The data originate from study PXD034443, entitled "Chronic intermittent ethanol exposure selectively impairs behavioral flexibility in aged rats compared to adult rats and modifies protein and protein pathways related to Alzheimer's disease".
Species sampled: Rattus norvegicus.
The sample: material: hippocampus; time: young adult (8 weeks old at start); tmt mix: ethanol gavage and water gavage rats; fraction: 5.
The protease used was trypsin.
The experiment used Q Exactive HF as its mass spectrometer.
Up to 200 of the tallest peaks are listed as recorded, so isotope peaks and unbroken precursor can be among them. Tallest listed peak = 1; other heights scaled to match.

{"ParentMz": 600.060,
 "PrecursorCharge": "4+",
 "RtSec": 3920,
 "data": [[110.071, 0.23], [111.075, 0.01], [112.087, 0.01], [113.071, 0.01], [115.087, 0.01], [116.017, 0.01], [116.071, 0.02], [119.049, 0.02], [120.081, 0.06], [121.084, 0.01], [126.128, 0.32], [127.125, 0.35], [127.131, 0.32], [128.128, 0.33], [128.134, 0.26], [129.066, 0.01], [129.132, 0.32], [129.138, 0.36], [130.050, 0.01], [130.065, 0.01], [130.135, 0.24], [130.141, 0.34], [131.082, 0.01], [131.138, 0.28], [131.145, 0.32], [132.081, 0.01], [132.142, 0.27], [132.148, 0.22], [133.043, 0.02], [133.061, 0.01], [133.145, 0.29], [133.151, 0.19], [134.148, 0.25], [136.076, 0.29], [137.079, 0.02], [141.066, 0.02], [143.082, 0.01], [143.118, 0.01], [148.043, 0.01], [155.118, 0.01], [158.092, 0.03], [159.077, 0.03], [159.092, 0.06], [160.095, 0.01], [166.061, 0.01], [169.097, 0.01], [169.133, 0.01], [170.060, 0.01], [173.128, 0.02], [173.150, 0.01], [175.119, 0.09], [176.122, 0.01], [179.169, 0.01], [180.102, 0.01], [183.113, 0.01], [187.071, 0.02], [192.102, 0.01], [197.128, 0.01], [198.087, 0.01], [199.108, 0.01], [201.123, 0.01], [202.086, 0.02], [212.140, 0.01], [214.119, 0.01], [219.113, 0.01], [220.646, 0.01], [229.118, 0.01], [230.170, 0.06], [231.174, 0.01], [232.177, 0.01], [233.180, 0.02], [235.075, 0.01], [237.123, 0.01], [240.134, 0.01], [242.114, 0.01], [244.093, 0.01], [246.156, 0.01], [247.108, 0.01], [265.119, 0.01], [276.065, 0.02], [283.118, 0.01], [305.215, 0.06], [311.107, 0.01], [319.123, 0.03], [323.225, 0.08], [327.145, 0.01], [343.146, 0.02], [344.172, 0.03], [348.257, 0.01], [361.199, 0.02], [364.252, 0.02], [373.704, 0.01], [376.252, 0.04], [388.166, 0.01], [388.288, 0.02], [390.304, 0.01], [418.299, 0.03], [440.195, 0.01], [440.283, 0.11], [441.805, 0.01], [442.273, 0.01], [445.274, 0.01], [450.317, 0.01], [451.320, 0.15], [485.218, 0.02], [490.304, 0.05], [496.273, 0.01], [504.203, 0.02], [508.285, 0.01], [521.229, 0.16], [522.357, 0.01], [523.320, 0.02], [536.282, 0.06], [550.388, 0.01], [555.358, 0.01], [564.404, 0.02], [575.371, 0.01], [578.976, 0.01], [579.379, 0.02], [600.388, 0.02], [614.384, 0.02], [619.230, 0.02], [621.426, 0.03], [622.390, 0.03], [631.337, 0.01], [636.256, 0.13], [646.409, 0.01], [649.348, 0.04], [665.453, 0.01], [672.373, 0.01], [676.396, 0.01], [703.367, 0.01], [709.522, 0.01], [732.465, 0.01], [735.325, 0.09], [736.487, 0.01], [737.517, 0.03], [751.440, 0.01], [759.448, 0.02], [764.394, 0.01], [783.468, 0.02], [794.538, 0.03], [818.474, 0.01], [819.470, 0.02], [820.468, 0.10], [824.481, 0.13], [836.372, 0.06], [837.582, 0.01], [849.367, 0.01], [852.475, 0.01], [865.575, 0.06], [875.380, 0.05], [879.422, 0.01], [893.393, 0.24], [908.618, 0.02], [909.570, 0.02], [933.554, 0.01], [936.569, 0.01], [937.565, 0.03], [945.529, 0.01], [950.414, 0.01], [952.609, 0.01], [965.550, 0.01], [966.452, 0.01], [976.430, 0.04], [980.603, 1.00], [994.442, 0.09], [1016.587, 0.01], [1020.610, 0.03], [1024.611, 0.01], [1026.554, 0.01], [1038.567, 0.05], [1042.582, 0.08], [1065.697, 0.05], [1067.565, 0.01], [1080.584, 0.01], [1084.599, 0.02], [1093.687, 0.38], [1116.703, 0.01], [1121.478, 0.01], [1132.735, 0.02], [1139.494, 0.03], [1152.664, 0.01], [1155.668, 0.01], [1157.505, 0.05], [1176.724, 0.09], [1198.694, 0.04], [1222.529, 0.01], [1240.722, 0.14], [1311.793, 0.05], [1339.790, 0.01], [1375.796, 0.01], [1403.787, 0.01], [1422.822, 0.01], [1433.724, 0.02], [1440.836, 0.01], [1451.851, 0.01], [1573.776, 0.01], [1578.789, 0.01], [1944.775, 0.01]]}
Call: [TMTpro]-K[TMTpro]GADIM[Oxidation]YTGTVDC[Carbamidomethyl]WR
Probability: 0.99
Other possibilities: none found
Modified residues: a TMTpro tag on the N-terminus, a TMTpro tag on K1, oxidation on M6 and carbamidomethylation on C13
Theoretical neutral mass: 2396.2114 Da
Matched intensity: 76%
Organism: Rattus norvegicus
Measured neutral mass: 2396.211 Da
Identified fragments:
m/z 980.603: b4
m/z 1093.687: b5
m/z 129.138: reporter
m/z 127.125: reporter
m/z 130.141: reporter
m/z 128.128: reporter
m/z 126.128: reporter
m/z 129.132: reporter
m/z 131.145: reporter
m/z 127.131: reporter
m/z 133.145: reporter
m/z 136.076: imm Y
m/z 131.138: reporter
m/z 132.142: reporter
m/z 128.134: reporter
m/z 134.148: reporter
m/z 130.135: reporter
m/z 893.393: y7
m/z 132.148: reporter
m/z 133.151: reporter
m/z 521.229: y3
m/z 1240.722: b6
m/z 636.256: y4
m/z 1176.724: b6-64
m/z 175.119: y1
m/z 994.442: y8
m/z 735.325: y5
m/z 159.092: imm W
m/z 305.215: whole tag
m/z 836.372: y6
m/z 865.575: b3
m/z 875.380: y7-18
m/z 1065.697: a5
m/z 1157.505: y9
m/z 976.430: y8-18
m/z 344.172: y2-17
m/z 158.092: y1-17
m/z 737.517: b1
m/z 794.538: b2
m/z 1139.494: y9-18
m/z 159.077: int(TG)
m/z 133.043: imm C(cam)
m/z 504.203: y3-17
m/z 361.199: y2
m/z 173.128: int(TV-28)
m/z 137.079: imm Y 13C
m/z 619.230: y4-17
m/z 276.065: int(DC[Carbamidomethyl])
m/z 141.066: int(TG-18)
m/z 187.071: int(AD)
m/z 247.108: int(YT-18)
m/z 265.119: int(YT)
m/z 837.582: a3
m/z 952.609: a4
m/z 1403.787: b7
m/z 237.123: int(YT-28)
m/z 201.123: int(TV)
m/z 131.082: int(TG-28)
m/z 1375.796: a7
m/z 183.113: int(TV-18)
m/z 112.087: imm R-17
m/z 709.522: a1
m/z 244.093: int(GAD)
m/z 229.118: int(DI)
m/z 129.066: int(GA)
m/z 311.107: int(M[Oxidation]Y)
m/z 1339.790: b7-64
m/z 176.122: y1 13C
m/z 1440.836: b8-64
m/z 160.095: imm W 13C